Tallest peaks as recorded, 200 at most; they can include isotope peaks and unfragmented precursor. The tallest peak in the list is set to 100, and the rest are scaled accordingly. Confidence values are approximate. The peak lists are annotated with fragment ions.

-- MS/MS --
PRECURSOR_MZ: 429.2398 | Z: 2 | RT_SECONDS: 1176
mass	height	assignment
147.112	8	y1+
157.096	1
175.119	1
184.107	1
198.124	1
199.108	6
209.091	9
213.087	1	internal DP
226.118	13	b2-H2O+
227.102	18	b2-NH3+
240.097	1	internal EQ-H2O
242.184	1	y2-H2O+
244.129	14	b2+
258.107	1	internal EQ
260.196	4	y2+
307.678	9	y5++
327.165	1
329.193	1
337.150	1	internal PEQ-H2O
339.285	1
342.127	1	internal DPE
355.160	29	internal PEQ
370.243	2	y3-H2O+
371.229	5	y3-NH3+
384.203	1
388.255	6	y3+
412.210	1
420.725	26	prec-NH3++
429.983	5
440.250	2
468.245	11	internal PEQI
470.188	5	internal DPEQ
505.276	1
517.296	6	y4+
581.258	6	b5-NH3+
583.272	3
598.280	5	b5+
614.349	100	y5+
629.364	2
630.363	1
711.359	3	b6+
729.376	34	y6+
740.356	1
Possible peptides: {"KDPEQIK": "secure"}
Mods: none | Molecular formula: C37H64N10O13 | Calculated mass: 856.4654 Da | Error: -0.4 ppm | Share of listed intensity explained: 89% | Bond coverage: 6 of 6 | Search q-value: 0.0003 | Neutral mass: 856.465 Da | Order not fixed by the main ion series: none

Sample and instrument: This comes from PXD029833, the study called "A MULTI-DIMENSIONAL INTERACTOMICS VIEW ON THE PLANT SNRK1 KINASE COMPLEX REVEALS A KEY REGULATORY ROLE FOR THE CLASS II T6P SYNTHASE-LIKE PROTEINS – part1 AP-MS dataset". Origin (species): Arabidopsis thaliana. Protease: trypsin.